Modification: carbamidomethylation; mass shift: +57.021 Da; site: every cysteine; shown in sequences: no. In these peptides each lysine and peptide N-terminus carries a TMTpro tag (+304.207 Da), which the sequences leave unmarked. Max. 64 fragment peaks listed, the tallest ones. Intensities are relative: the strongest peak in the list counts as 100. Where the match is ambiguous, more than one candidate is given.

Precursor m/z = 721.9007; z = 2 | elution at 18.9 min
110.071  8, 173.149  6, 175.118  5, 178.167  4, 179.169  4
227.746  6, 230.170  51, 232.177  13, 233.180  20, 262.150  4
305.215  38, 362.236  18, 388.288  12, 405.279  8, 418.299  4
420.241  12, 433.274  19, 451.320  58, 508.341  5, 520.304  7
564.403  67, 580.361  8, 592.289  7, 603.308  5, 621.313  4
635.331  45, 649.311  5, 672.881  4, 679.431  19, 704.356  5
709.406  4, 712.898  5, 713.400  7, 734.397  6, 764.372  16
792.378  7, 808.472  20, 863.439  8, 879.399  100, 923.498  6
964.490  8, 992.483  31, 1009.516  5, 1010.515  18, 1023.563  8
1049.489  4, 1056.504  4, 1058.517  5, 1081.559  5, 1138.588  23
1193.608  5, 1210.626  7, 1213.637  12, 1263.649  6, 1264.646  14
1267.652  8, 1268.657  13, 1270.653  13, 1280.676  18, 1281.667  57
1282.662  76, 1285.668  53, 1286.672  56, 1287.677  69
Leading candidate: GASDEDIK, likely; or GASDEDLK, unlikely
Interpreted peaks, assuming the first: 451.320 y1+, 564.403 y2+, 679.431 y3+, 808.472 y4+, 923.498 y5+, 1081.559 y7+, 362.236 b1+, 433.274 b2+, 520.304 b3+, 635.331 b4+, 764.372 b5+, 879.399 b6+, 992.483 b7+, 405.279 a2+, 964.490 a7+, 712.898 precursor-H2O++, 305.215 whole tag, 713.400 precursor-H2O++ iso1

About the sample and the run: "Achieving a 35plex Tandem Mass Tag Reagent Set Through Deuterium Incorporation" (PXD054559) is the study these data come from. Biological source: Homo sapiens. Sample conditions: material: cells. Peptides were generated by digestion with trypsin. Fragmented by HCD.